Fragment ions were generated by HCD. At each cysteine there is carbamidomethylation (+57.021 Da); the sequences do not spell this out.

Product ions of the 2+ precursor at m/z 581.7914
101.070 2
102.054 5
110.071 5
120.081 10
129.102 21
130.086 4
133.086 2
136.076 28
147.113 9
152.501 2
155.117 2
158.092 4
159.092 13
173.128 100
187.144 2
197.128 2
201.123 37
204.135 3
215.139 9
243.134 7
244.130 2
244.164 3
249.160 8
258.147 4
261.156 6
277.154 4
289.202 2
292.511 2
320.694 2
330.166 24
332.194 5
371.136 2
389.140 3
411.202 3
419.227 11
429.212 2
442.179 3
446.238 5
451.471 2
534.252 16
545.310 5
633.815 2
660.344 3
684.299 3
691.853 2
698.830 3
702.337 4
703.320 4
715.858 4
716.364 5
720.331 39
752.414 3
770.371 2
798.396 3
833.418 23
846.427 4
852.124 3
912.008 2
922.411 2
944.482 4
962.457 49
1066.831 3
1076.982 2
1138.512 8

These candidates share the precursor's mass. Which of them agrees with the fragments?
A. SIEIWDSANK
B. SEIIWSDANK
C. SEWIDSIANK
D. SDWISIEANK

The peptide is SIEIWDSANK (A).

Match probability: 0.99
Fragment annotation: y1 147.11; y2 261.16; y3 332.19; y4 419.23; y5 534.25; y6 720.33; y7 833.42; y8 962.46; b2 201.12; b3 330.17; y1-H2O 129.10; y1-NH3 130.09; y2-NH3 244.13; a2 173.13; internal IE-CO 215.14; internal IE 243.13; internal EIW-H2O 411.20; internal EIW 429.21; Imm-E 102.05; Imm-W 159.09